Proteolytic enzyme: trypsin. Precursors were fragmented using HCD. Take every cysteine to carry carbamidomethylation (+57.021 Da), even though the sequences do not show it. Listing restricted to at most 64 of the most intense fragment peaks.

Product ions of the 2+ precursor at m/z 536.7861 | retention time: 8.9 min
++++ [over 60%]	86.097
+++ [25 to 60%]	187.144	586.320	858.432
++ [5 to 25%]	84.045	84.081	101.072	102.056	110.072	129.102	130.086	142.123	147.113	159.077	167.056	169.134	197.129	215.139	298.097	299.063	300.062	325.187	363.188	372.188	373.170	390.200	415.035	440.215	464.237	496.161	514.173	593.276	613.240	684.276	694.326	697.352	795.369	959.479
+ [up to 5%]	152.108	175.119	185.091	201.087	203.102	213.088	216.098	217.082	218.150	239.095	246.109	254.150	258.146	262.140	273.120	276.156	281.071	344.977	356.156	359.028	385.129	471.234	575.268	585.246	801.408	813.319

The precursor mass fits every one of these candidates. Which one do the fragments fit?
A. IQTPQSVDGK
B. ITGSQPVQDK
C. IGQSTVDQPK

(B)
How many b and y ions match? 2 for A, 8 for B and 3 for C.

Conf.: high, 99%
Explained peaks:
imm(Q-NH3) 84.05
imm(K-NH3) 84.08
imm(L/I) 86.10
imm(Q) 101.07
y1-H2O 129.10
y1-NH3 130.09
y1 147.11
int(TG) 159.08
a2 187.14
b2-H2O 197.13
b2 215.14
int(SQ) 216.10
int(TGS) 246.11
b3-H2O 254.15
y2 262.14
int(GSQ) 273.12
int(QPV) 325.19
y3-H2O 372.19
y3-NH3 373.17
y3 390.20
int(PVQD) 440.22
y9-H2O^2 471.23
y5 586.32
y6-NH3 697.35
y7 801.41
y8 858.43
y9 959.48
Further peaks fit a co-eluting peptide: CHSEVAETTETSEK, 3+, precursor 536.57. Ions: y2 276.16, b2 298.10, y3 363.19, b3 385.13, y4 464.24, b4 514.17, y5 593.28, b5 613.24, b6 684.28, y6 694.33, y7 795.37, b7 813.32